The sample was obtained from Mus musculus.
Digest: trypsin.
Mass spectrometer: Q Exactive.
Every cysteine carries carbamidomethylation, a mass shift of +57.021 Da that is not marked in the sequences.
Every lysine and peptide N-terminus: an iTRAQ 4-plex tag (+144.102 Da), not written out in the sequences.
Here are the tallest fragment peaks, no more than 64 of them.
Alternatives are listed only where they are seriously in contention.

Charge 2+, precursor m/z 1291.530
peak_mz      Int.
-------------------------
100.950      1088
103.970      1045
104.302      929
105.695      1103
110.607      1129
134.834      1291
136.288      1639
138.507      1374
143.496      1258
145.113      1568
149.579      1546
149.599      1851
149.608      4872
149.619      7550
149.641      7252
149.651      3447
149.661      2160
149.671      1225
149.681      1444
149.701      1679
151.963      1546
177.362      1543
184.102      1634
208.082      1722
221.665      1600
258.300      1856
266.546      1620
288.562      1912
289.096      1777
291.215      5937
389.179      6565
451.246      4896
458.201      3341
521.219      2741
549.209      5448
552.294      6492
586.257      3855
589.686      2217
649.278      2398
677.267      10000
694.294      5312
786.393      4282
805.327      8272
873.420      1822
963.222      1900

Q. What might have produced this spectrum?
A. EDCQQWWEDCQSSFTCK
Posterior probability: 99%

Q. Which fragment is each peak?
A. 677.267 (b4) | 805.327 (b5) | 389.179 (b2) | 552.294 (y3) | 291.215 (y1) | 549.209 (b3) | 694.294 (y10-H2O²⁺) | 451.246 (y2) | 786.393 (y5) | 521.219 (a3) | 649.278 (a4) | 873.420 (y6) | 289.096 (int(CQ))

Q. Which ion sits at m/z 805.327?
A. The signal at m/z 805.327 corresponds to b5, namely the first 5 residues (EDCQQ), charge 1+.

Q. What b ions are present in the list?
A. b2, b3, b4 and b5.